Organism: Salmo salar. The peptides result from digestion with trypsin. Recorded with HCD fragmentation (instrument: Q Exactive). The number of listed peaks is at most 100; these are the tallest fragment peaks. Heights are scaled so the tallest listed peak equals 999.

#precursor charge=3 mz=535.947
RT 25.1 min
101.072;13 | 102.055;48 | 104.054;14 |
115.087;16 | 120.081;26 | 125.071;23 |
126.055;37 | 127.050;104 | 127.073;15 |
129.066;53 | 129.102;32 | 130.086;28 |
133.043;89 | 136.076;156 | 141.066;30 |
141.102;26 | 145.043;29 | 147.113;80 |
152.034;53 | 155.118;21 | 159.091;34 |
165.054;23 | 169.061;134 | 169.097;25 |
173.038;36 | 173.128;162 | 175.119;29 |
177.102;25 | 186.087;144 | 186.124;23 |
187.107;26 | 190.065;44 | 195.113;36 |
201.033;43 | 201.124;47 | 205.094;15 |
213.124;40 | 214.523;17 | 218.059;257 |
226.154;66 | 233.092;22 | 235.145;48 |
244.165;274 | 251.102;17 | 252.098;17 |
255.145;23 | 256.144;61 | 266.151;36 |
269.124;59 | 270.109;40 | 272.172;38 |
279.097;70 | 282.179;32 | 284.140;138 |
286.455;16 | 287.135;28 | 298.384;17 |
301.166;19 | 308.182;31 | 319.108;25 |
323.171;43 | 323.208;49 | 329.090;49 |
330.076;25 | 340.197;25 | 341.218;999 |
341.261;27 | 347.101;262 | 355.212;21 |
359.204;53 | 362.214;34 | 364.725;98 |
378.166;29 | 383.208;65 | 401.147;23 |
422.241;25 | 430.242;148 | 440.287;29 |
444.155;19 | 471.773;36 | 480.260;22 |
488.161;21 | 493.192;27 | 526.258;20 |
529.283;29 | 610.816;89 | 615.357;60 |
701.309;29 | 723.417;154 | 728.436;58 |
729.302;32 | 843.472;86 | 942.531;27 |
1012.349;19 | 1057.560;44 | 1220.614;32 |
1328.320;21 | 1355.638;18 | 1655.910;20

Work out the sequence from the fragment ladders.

A neutral mass of 1604.819 Da follows from the precursor at m/z 535.947 with charge 3+.

The y ions, taken from the C-terminus, build up from water plus a proton (19.018):
y1 175.119: +156.101 = R
y2 272.172: +97.053 = P
y3 359.204: +87.032 = S
y4 430.242: +71.038 = A
y5 615.357: +185.115 = K(+57.02)
y6 728.436: +113.079 = L/I
y7 843.472: +115.036 = D
y8 942.531: +99.059 = V
y9 1057.560: +115.029 = D
y10 1220.614: +163.054 = Y
What remains between the final y ion and the whole peptide (MH+)? 385.21 = residues left unassigned

Stepping through the b ions from the N-terminus, beginning from a proton (1.007):
b2 186.087: +185.080 = a mass that would fit A + N, or G + Q
b3 287.135: +101.048 = T

The complement of y 1220.614 lies 99.08 from b 287.135: V

Sequence with mass gaps: (185.080 Da)TVYDVDLK[Carbamidomethyl]ASPR. Mass does not tell L from I, so L stands for either.

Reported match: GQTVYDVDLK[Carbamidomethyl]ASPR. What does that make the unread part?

185.080 = GQ (calculated 185.080)
Peptide mass: 1604.816 Da (calculated).

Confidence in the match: fairly confident, 90%
Fragment assignments:
y1: 175.12
y2: 272.17
y3: 359.20
y4: 430.24
y5: 615.36
y5++: 308.18
y6: 728.44
y6++: 364.73
y7: 843.47
y7++: 422.24
y8: 942.53
y8++: 471.77
y9: 1057.56
y9++: 529.28
y10: 1220.61
y10++: 610.82
b2: 186.09
b3: 287.14
y2-NH3: 255.15
b2-NH3: 169.06
b3-H2O: 269.12
b3-NH3: 270.11
VYD internal: 378.17
YDVD internal: 493.19
Q immonium: 101.07
Y immonium: 136.08